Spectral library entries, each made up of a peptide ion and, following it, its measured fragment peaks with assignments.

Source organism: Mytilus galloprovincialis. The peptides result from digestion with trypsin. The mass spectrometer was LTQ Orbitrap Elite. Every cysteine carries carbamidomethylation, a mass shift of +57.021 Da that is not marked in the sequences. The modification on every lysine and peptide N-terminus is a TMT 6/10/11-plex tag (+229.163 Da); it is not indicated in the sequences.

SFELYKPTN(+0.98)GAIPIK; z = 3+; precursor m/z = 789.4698
104.15[27]
109.95[34]
110.07[62]
120.08[59] immonium F
132.78[27]
134.72[29]
159.09[67]
163.82[26]
166.84[38]
173.15[36]
176.16[30]
183.15[27]
186.15[25]
188.16[66]
199.11[35]
208.47[31]
212.10[62]
212.55[24]
230.11[28]
230.17[728] tag ion
231.62[30]
240.46[36]
241.74[28]
248.18[63]
251.25[812]
253.24[703]
253.25[86]
257.25[1000]
259.27[994]
268.13[25]
274.63[26]
275.24[25]
281.54[28]
289.21[47] a1
298.18[32]
317.20[114] b1
318.10[25]
325.19[45]
330.27[41]
331.41[24]
335.21[31]
343.20[41]
371.71[26]
376.27[294] y1
382.27[29]
431.30[32]
437.14[25]
438.33[26]
464.00[35]
473.33[242]
489.36[51] y2
521.33[37]
521.54[29]
541.12[28]
557.56[31]
559.59[31]
560.83[44]
565.31[70] a3
586.41[996] y3
593.31[286] b3
643.84[32]
650.15[34]
664.33[33]
671.39[51] int(KPTN(+0.98))
677.29[34]
678.40[31] a4
694.38[34]
699.50[108] y4
706.39[319] b4
748.20[33]
760.45[44]
761.40[36]
769.90[35]
827.55[368] y6
831.49[35]
869.46[267] b5
886.49[149]
910.51[66]
918.52[40]
942.58[112] y7
1041.59[53]
1068.59[46]
1069.59[183]
1071.59[73]
1104.61[41]
1140.68[229] y9
1166.66[43]
1199.72[62]
1213.30[44]
1226.72[75] b6
1233.84[40]
1357.18[45]
1382.69[67]
1384.74[43]
1385.72[65]
1410.72[65]
1596.86[54] b10
1908.38[62]
1963.45[55]
1987.73[65]
Reliability: 0.99

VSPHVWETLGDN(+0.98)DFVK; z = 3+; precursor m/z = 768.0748
110.07[445] immonium H
120.08[79] immonium F
136.08[122]
158.09[43]
170.06[50]
171.11[43] int(LG)
171.61[47]
172.70[42]
176.16[65]
187.14[80]
230.17[617] tag ion
233.55[50]
248.18[71]
253.24[693]
257.26[691]
259.27[829]
260.16[46]
267.12[49]
272.17[115]
280.48[45]
289.79[60]
292.29[55]
301.24[86] a1
303.64[63]
312.58[51]
317.17[322]
322.15[54] int(SPH)
325.70[65] b4++
327.61[63]
329.24[139] b1
330.27[53]
332.58[46]
337.09[59]
339.53[55]
343.98[52]
345.23[51]
351.30[51]
376.28[512] y1
380.87[58]
416.27[640] b2
422.26[52]
427.56[53]
475.34[136] y2
483.31[84]
484.39[67]
492.56[55]
512.61[54]
513.33[138] b3
521.37[60]
556.37[59]
566.92[61]
576.74[55]
599.79[54]
622.41[306] y3
650.38[1000] b4
668.41[63]
706.41[63]
721.46[149] a5
737.44[463] y4
749.45[378] b5
825.79[64]
835.44[61] y5-NH3
852.47[284] y5
900.13[70]
967.49[131] y6
1024.51[495] y7
1035.07[72]
1045.43[77]
1064.56[101] b7
1095.25[71]
1130.49[79]
1137.59[79] y8
1181.18[83]
1231.12[86]
1238.63[130] y9
1263.69[80]
1273.17[121]
1273.96[86]
1304.34[98]
1390.74[79]
1392.98[82]
1471.50[105]
1509.25[83]
1662.56[97]
1891.36[107]
1920.58[100]
Reliability: 0.99